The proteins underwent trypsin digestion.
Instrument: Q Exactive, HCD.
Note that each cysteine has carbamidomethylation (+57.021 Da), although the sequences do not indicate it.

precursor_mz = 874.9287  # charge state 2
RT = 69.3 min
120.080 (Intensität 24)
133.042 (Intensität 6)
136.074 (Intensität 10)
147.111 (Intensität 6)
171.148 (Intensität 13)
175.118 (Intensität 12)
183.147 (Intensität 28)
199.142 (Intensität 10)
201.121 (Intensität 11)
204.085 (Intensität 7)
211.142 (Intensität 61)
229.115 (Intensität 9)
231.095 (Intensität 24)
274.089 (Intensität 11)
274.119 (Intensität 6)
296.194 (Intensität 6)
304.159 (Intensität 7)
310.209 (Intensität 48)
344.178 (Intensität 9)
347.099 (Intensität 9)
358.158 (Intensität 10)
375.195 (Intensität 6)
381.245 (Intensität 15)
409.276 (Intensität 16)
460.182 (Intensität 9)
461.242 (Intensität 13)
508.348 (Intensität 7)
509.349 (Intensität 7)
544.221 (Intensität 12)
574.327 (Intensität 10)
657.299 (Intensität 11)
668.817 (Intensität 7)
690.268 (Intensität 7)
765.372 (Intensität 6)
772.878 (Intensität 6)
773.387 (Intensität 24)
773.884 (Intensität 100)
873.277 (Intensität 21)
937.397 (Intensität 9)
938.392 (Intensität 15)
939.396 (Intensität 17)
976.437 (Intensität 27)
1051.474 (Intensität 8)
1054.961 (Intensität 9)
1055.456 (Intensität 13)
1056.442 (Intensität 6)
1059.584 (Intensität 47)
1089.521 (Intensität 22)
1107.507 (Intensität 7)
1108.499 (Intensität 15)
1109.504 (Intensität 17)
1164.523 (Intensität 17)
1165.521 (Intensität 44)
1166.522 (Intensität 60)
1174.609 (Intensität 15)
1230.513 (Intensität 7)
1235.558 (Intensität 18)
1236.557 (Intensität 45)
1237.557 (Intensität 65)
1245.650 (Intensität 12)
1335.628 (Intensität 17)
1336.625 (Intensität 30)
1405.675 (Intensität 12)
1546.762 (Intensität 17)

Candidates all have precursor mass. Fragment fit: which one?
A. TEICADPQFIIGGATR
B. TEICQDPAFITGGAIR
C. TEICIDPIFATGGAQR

The peptide is TEICADPQFIIGGATR (A).

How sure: 99%
Labelled peaks: [(120.080, "immonium F"), (133.042, "immonium C(cam)"), (175.118, "y1+"), (231.095, "b2+"), (344.178, "b3+"), (461.242, "y5+"), (574.327, "y6+"), (690.268, "b6+"), (1059.584, "y10+"), (1174.609, "y11+"), (1245.650, "y12+"), (1405.675, "y13+")]